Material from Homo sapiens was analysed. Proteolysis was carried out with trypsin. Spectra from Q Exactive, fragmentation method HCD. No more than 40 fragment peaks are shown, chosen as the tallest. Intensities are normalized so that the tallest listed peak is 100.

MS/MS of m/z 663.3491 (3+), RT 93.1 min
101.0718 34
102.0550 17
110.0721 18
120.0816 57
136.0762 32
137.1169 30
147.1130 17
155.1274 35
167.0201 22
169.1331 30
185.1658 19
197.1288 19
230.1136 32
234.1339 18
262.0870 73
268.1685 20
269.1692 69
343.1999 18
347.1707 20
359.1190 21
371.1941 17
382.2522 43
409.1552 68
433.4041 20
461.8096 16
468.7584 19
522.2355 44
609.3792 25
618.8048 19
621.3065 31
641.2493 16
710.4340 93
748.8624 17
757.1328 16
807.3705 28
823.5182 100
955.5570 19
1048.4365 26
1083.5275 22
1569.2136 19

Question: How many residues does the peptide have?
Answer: 18 residues in total.

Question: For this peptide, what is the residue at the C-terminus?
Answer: K = lysine.

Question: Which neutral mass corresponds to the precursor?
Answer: 1987.025 Da, obtained as 3 × (m/z − 1.00728).

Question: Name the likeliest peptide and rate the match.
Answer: NM(ox)FLVGEGDSVITQVLNK(+8)
Est. probability: 0.99

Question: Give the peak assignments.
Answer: 823.5182 [y7]; 710.4340 [y6]; 262.0870 [b2]; 269.1692 [y2]; 409.1552 [b3]; 120.0816 [imm(F)]; 522.2355 [b4]; 382.2522 [y3]; 155.1274 [y1]; 101.0718 [imm(Q)]; 230.1136 [int. TQ]; 621.3065 [b5]; 137.1169 [y1-H2O]; 807.3705 [b7]; 1048.4365 [b10-H2O]; 609.3792 [y5]; 359.1190 [int. GEGD]; 343.1999 [int. ITQ]; 102.0550 [imm(E)]

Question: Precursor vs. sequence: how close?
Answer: The theoretical m/z is 663.3465, which gives an error of +4.0 ppm.

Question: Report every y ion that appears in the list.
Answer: y1, y2, y3, y5, y6 and y7.

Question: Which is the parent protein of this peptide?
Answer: PC4 and SFRS1-interacting protein (PSIP1, O75475), residues 425 to 442.